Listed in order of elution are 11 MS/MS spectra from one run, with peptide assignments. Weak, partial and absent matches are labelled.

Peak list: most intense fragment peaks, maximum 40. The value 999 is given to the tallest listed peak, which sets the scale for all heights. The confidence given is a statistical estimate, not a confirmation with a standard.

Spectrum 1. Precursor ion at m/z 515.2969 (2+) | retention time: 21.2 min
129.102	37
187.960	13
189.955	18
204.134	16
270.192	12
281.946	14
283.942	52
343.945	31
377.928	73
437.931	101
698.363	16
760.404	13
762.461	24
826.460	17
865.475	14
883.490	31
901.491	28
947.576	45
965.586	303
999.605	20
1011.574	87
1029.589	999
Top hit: RLPPSM[Oxidation]KGK
Confidence in the match: 90%
Error: -0.8 ppm
Protein match: RNA polymerase-associated protein CTR9 homolog (CTR9, Q6PD62)
Observed mass: 1028.579 Da
Peaks accounted for: y(1)-H2O 129.102 | y(2) 204.134 | b(2) 270.192 | b(6) 698.363 | y(7) 760.404 | b(7)-CH4SO 762.461 | b(7) 826.460 | b(8)-H2O 865.475 | b(8) 883.490 | parent 1029.589

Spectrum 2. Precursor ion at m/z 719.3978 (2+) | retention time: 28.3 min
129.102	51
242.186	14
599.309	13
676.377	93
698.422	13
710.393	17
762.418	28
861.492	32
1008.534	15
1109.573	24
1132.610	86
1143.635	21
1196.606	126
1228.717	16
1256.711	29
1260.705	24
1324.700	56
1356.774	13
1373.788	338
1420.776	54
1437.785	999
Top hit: IKSTM[Oxidation]GKPQRLY
Confidence in the match: 99%
Error: +0.1 ppm
Protein match: Large ribosomal subunit protein uL1 (RPL10A, P62906)
Observed mass: 1436.781 Da
Peaks accounted for: b(2) 242.186 | y(5) 676.377 | b(7)-CH4SO 698.422 | parent-H2O 2+ 710.393 | b(7) 762.418 | y(7) 861.492 | y(8) 1008.534 | y(9) 1109.573 | y(10)-CH4SO 1132.610 | b(10) 1143.635 | y(10) 1196.606 | a(11) 1228.717 | b(11) 1256.711 | y(11)-CH4SO 1260.705 | y(11) 1324.700 | parent 1437.785

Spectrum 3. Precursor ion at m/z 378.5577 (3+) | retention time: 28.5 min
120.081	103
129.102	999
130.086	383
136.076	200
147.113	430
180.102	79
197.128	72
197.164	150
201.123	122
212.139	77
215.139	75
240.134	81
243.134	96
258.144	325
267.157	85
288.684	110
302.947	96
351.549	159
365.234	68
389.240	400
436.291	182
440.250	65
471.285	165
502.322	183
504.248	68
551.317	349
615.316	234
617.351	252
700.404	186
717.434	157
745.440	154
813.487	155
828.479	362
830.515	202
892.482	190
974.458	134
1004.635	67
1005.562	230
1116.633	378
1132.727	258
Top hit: KIM[Oxidation]KDILEK
Confidence in the match: 98%
Error: -1.2 ppm
Protein match: Heat shock protein HSP 90-alpha (HSP90AA1, P07900)
Observed mass: 1132.651 Da
Peaks accounted for: y(1)-H2O 129.102 | y(1)-NH3 130.086 | y(1) 147.113 | y(2)-H2O 258.144 | y(3) 389.240 | y(4) 502.322 | IM[Oxidation]KD internal 504.248 | b(5)-NH3 615.316 | y(5) 617.351 | y(7)-CH4SO 828.479 | y(7) 892.482 | y(8) 1005.562

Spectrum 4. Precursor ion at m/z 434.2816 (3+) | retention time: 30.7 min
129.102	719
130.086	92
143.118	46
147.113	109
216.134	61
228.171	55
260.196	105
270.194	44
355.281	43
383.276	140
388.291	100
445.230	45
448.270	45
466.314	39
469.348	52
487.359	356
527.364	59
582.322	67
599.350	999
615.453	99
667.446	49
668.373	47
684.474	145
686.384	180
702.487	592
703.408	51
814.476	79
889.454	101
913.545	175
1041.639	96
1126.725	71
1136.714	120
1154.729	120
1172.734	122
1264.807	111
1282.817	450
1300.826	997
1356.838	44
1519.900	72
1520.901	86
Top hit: RLITDSKVKLK
Confidence in the match: 99%
Error: -0.7 ppm
Protein match: E3 ubiquitin-protein ligase ARIH1 (ARIH1, Q9Y4X5)
Observed mass: 1299.823 Da
Peaks accounted for: y(1)-H2O 129.102 | y(1)-NH3 130.086 | y(1) 147.113 | SK internal 216.134 | KV internal 228.171 | y(2) 260.196 | b(2) 270.194 | a(3) 355.281 | b(3) 383.276 | y(3) 388.291 | b(8)-H2O 2+ 448.270 | b(4)-H2O 466.314 | y(4)-H2O 469.348 | y(4) 487.359 | b(5)-NH3 582.322 | b(5) 599.350 | y(5) 615.453 | b(6)-H2O 668.373 | y(6)-H2O 684.474 | b(6) 686.384 | y(6) 702.487 | b(7) 814.476 | b(8) 913.545 | b(9) 1041.639 | y(10)-H2O 1126.725 | b(10)-H2O 1136.714 | b(10) 1154.729 | parent 1300.826

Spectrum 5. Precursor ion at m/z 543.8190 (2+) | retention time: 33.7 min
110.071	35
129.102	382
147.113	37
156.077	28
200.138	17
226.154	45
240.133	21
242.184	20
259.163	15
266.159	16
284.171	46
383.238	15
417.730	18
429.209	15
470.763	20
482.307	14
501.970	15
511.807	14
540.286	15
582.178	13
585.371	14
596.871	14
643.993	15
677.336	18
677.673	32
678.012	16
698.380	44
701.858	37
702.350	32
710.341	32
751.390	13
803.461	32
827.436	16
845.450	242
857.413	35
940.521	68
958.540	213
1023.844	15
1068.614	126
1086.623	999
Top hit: KLFSEVVHK
Confidence in the match: 99%
Error: +0.1 ppm
Protein match: Centromere-associated protein E (CENPE, Q02224)
Observed mass: 1085.623 Da
Peaks accounted for: immonium H 110.071 | y(1)-H2O 129.102 | y(1) 147.113 | b(2) 242.184 | y(2)-H2O 266.159 | y(2) 284.171 | y(3) 383.238 | b(8) 2+ 470.763 | y(4) 482.307 | y(6) 698.380 | b(7) 803.461 | y(7)-H2O 827.436 | y(7) 845.450 | b(8) 940.521 | y(8) 958.540 | parent 1086.623

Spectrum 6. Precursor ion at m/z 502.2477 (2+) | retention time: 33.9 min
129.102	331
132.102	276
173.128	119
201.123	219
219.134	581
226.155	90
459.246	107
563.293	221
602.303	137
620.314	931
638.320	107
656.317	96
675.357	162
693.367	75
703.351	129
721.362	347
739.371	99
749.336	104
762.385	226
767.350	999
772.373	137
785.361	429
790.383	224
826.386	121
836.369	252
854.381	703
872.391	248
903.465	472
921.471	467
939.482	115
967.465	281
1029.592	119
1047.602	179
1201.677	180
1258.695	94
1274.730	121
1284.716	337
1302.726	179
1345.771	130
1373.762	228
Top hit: EPRPTGM[Oxidation]SL
Confidence in the match: 90%
Error: +0.4 ppm
Protein match: Coiled-coil domain-containing protein 117 (CCDC117, Q8IWD4)
Observed mass: 1002.481 Da
Peaks accounted for: y(1) 132.102 | y(2)-H2O 201.123 | y(2) 219.134 | b(5)-H2O 563.293 | b(6)-H2O 620.314 | b(6) 638.320 | PRPTGM[Oxidation] internal 656.317 | b(7)-CH4SO 721.362 | b(7)-H2O 767.350 | b(7) 785.361 | b(8)-H2O 854.381 | b(8) 872.391

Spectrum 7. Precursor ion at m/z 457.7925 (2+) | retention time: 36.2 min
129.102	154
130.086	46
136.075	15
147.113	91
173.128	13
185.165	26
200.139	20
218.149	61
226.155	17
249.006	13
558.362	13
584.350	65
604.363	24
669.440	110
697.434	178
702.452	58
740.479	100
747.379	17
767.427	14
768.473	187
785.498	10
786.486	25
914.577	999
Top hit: SLRGIGLAK
Confidence in the match: 95%
Error: -0.5 ppm
Protein match: Exonuclease 1 (EXO1, Q9UQ84)
Observed mass: 913.570 Da
Peaks accounted for: y(1)-H2O 129.102 | y(1)-NH3 130.086 | y(1) 147.113 | a(2) 173.128 | y(2)-H2O 200.139 | y(2) 218.149 | y(6) 558.362 | b(6) 584.350 | a(7) 669.440 | b(7) 697.434 | a(8) 740.479 | b(8) 768.473 | parent 914.577

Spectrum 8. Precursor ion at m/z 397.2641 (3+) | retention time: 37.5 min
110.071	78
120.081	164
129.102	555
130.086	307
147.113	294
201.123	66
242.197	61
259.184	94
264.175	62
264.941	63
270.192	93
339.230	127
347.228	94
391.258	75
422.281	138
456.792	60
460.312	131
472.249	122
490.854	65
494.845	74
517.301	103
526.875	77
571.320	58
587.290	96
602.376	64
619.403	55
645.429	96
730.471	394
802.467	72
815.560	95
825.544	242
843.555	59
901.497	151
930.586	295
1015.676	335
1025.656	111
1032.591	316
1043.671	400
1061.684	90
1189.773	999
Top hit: RIKFGKLSLK
Confidence in the match: 99%
Error: -0.2 ppm
Protein match: Rac GTPase-activating protein 1 (RACGAP1, Q9H0H5)
Observed mass: 1188.770 Da
Peaks accounted for: immonium F 120.081 | y(1)-H2O 129.102 | y(1)-NH3 130.086 | y(1) 147.113 | LS internal 201.123 | a(2) 242.197 | b(4)-H2O 2+ 264.175 | b(2) 270.192 | y(3) 347.228 | parent-H2O 3+ 391.258 | b(7) 2+ 422.281 | b(8)-H2O 2+ 456.792 | y(4) 460.312 | b(5) 602.376 | y(6) 645.429 | b(6) 730.471 | a(7) 815.560 | b(7)-H2O 825.544 | b(7) 843.555 | b(8) 930.586 | a(9) 1015.676 | b(9)-H2O 1025.656 | b(9) 1043.671 | parent 1189.773

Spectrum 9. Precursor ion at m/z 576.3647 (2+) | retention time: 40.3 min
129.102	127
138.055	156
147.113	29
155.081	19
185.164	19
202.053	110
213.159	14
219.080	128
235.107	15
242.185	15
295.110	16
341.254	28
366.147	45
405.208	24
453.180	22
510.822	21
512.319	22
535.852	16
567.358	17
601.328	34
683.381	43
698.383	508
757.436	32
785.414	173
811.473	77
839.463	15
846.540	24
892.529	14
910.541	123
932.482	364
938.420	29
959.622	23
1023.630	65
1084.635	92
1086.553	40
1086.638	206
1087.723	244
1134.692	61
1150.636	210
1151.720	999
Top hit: KLVKYLM[Oxidation]LK
Confidence in the match: 45%
Alternative assignments: KLVKYLM[Oxidation]IK, 45%
Observed mass: 1150.715 Da
Peaks accounted for under the best match: y(1)-H2O 129.102 | y(1) 147.113 | b(2) 242.185 | b(3) 341.254 | y(8) 2+ 512.319 | parent-H2O 2+ 567.358 | y(5) 683.381 | y(6) 811.473 | y(7)-CH4SO 846.540 | b(7) 892.529 | y(7) 910.541 | y(8)-CH4SO 959.622 | y(8) 1023.630 | parent 1151.720

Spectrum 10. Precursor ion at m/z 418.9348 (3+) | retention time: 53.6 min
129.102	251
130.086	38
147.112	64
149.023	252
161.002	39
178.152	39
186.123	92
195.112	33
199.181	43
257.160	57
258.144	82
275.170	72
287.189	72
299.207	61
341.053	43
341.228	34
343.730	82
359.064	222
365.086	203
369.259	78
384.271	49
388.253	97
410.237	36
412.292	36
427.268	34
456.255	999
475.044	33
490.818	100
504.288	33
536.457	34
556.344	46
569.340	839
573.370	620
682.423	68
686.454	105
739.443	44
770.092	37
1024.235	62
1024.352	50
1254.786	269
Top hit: RLADLLGKIQK
Confidence in the match: 99%
Error: +0.5 ppm
Protein match: Cytoplasmic dynein 1 heavy chain 1 (DYNC1H1, Q14204)
Observed mass: 1253.783 Da
Peaks accounted for: y(1)-H2O 129.102 | y(1)-NH3 130.086 | y(1) 147.112 | GK internal 186.123 | y(2)-H2O 257.160 | y(2)-NH3 258.144 | y(2) 275.170 | y(5) 2+ 287.189 | LGK internal 299.207 | b(3) 341.228 | y(6) 2+ 343.730 | y(3) 388.253 | LLGK internal 412.292 | b(4) 456.255 | b(9) 2+ 490.818 | y(5)-NH3 556.344 | b(5) 569.340 | y(5) 573.370 | b(6) 682.423 | y(6) 686.454 | b(7) 739.443 | parent 1254.786

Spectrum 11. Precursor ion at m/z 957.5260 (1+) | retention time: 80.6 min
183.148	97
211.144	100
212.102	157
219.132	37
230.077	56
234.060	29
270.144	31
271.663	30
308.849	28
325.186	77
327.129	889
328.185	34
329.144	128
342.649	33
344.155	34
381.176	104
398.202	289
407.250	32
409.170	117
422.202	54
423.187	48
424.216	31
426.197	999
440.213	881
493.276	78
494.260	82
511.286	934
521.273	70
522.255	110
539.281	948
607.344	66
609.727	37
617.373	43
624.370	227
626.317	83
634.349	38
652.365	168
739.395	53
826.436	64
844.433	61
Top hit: LPNDVISSL
Confidence in the match: 99%
Error: +0.9 ppm
Protein match: DENN domain-containing protein 1A (DENND1A, Q8TEH3)
Observed mass: 956.519 Da
Peaks accounted for: a(2) 183.148 | b(2) 211.144 | y(2) 219.132 | b(3) 325.186 | PND internal 327.129 | DVI internal 328.185 | NDV internal 329.144 | b(4)-H2O 422.202 | b(4)-NH3 423.187 | PNDV internal 426.197 | b(4) 440.213 | a(5) 511.286 | b(5)-H2O 521.273 | b(5)-NH3 522.255 | b(5) 539.281 | a(6) 624.370 | PNDVIS internal 626.317 | b(6)-H2O 634.349 | b(6) 652.365 | b(7) 739.395 | b(8) 826.436 | y(8) 844.433

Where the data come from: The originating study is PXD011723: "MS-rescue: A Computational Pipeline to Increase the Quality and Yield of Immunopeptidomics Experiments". Derived from Homo sapiens. Digestion: none; peptides measured without protease treatment. These spectra were measured on Orbitrap Fusion Lumos.